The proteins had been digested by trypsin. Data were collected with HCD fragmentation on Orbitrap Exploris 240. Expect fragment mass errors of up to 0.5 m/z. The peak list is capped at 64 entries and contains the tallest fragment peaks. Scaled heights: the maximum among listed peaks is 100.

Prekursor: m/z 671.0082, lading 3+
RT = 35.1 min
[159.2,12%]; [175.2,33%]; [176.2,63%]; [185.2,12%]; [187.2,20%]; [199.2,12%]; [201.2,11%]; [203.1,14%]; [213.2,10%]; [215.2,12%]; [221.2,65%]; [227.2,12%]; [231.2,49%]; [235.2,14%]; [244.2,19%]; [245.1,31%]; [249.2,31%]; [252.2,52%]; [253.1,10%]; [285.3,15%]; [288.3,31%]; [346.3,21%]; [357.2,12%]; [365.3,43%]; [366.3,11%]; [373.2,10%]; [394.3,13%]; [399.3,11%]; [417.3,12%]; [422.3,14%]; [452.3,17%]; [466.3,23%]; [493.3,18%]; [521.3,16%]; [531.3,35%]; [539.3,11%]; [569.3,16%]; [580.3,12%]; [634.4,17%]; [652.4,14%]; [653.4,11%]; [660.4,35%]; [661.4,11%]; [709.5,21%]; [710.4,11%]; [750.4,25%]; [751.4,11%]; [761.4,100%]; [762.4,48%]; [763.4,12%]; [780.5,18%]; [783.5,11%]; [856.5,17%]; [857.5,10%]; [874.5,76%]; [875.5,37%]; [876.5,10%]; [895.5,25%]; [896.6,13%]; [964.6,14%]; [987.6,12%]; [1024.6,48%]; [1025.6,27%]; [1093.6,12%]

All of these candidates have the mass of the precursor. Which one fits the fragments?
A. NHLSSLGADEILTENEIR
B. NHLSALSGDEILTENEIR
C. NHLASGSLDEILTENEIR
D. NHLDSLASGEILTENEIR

Result: A, NHLSSLGADEILTENEIR.

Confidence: almost certain, 99%
Matched peaks: y_1 = 175.2, b_2-NH3 = 235.2, b_2 = 252.2, y_2 = 288.3, b_3 = 365.3, b_3 13C = 366.3, y_3-H2O = 399.3, y_3 = 417.3, b_4 = 452.3, b_5-H2O = 521.3, y_4 = 531.3, b_5 = 539.3, b_11^2+ = 569.3, b_6-H2O = 634.4, b_6 = 652.4, y_5 = 660.4, y_5 13C = 661.4, b_7 = 709.5, b_7 13C = 710.4, y_6 = 761.4, y_6 13C = 762.4, b_8 or y_14^2+ = 780.5, y_7-H2O = 856.5, y_7 = 874.5, y_7 13C = 875.5, b_9 = 895.5, b_9 13C = 896.6, y_8 = 987.6, b_10 = 1024.6, b_10 13C = 1025.6